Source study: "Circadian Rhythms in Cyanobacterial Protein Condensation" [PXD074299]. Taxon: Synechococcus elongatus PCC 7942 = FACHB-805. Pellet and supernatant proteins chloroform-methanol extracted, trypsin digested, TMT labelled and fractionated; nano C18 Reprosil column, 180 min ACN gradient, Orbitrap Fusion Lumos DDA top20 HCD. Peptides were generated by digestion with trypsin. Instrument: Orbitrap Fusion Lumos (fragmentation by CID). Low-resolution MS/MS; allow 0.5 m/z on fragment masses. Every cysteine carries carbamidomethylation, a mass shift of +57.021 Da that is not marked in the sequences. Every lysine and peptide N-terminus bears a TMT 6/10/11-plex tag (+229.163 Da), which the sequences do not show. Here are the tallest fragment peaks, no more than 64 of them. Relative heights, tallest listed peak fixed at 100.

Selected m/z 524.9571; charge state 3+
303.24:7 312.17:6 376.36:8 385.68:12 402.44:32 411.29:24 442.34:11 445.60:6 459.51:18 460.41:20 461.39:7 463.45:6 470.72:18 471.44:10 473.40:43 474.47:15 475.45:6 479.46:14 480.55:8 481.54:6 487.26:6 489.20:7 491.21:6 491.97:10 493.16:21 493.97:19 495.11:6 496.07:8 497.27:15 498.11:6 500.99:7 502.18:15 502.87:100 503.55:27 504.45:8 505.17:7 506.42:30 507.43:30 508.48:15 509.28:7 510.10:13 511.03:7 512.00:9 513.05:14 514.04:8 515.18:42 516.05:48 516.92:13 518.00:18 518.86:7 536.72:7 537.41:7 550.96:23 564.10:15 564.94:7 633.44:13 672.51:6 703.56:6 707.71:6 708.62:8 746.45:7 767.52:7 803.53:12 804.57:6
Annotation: [(376.36, "y1"), (402.44, "b6++"), (470.72, "b7++"), (473.40, "y2"), (474.47, "y2 isotope"), (502.18, "b3"), (550.96, "b8++"), (633.44, "y3"), (803.53, "b6"), (804.57, "b6 isotope")]
Top hit: SGQTTVHCPK
Match confidence: probable, 90%
Modifications: only the fixed ones
Chemical formula: C61[13C]8H115N17[15N]2O20S
Calculated mass: 1571.8496 Da
Protein match: Ornithine carbamoyltransferase (argF, Q935Y4)
Location: 31-40
Organism: Synechococcus elongatus
Observed mass: 1571.849 Da
Residues whose order the peaks leave open: S1-Q3, T4-V6